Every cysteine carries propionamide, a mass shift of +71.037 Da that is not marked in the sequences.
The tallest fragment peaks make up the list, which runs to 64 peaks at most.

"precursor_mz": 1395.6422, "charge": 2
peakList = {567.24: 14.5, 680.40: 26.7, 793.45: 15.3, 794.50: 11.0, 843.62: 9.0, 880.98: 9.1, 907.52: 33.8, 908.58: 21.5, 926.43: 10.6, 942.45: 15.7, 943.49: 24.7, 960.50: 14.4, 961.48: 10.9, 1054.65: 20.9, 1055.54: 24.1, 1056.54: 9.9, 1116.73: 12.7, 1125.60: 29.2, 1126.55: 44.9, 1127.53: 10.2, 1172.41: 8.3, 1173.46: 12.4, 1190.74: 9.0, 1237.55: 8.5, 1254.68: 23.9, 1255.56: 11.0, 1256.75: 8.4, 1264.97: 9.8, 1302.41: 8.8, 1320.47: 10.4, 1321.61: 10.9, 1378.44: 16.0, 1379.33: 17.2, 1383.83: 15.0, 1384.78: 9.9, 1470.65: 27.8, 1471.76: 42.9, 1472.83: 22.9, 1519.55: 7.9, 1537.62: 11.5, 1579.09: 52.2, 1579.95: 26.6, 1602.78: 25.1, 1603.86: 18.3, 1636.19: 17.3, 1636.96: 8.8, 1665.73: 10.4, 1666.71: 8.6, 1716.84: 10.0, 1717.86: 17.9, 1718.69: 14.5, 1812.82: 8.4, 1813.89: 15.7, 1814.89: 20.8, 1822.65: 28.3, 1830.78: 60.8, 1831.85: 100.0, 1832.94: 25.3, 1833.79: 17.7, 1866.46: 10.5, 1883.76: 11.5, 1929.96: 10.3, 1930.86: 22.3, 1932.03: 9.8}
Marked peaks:
m/z 1830.78: y16
m/z 907.52: y8
m/z 1125.60: y10
m/z 1470.65: y13
m/z 680.40: y6
m/z 943.49: b9-17
m/z 1254.68: y11
m/z 908.58: y8 13C
m/z 1054.65: y9
m/z 942.45: b9-18
m/z 793.45: y7
m/z 1383.83: y12
m/z 567.24: y5
m/z 960.50: b9
m/z 1883.76: b17
m/z 1255.56: y11 13C
m/z 961.48: b9 13C
m/z 1665.73: b15
m/z 1320.47: b12
m/z 1929.96: y17
m/z 1716.84: y15
m/z 1384.78: y12 13C
m/z 1666.71: b15 13C
m/z 1812.82: y16-18
m/z 1172.41: b11-17
m/z 1519.55: b14-17
Likeliest peptide: VSNQDDTTVNDMSEEAFNIIYASVK, probability 0.99
Modifications: none
Molecular formula: C118H184N30O46S
Monoisotopic mass: 2789.2702 Da
Mass error: -0.1 ppm
Explained intensity: 38%
Bond coverage: 12 of 24
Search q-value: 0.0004
Order not fixed by the main ion series: V1-T8, D11-M12, Y21-K25

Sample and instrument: Recorded for this sample: run type: fraction series; organism: Methanosaeta and Candidatus Velamenicoccus archaeovorus (enrichment culture); material: cells; medium: methanogenic medium with limonene as carbon source; extract: 10 000 S pellet (10kS cells); fraction: gel slice 02. The peptides come from proteins digested with trypsin. Spectra were acquired by CID fragmentation; the instrument was LTQ Orbitrap Velos. The fragment scans are low resolution (about ±0.5 m/z).